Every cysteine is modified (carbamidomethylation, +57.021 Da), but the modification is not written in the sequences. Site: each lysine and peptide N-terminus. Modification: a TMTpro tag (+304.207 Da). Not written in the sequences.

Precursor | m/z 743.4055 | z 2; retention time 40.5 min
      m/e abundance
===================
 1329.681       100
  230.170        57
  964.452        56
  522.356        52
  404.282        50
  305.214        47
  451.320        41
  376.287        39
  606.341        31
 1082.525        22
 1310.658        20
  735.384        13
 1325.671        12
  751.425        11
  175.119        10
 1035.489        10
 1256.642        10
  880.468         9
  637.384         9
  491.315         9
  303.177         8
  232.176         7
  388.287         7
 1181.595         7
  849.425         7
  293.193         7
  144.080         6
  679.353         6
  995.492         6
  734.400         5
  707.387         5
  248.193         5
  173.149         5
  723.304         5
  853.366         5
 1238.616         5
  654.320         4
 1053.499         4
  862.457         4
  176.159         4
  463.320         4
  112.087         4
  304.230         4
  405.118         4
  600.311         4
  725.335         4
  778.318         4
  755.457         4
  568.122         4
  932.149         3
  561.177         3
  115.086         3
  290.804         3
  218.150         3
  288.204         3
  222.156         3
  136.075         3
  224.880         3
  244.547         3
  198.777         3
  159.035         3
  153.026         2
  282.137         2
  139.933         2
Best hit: VSGGEDDAK, weak, 60%; VSGGEDADK, very weak, 15%
Two adjacent residues could be the other way round.
Peaks accounted for, taking the likeliest candidate:
y1 451.320
y2 522.356
y3 637.384
y7 995.492
y8 1082.525
b1 404.282
b2 491.315
b5 734.400
b6 849.425
b7 964.452
b8 1035.489
y4-17 735.384
a1 376.287
a2 463.320
cleaved tag 305.214

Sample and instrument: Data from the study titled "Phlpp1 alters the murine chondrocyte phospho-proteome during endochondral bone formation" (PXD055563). The sample originates from Mus musculus. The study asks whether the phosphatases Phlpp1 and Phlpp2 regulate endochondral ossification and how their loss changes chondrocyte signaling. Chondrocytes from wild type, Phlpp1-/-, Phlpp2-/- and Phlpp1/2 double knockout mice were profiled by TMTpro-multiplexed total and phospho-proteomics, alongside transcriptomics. Conditions of this sample: material: chondrocytes; extract: total protein (unenriched); fraction: 05. The proteins underwent trypsin digestion. Acquired on Orbitrap Fusion Lumos.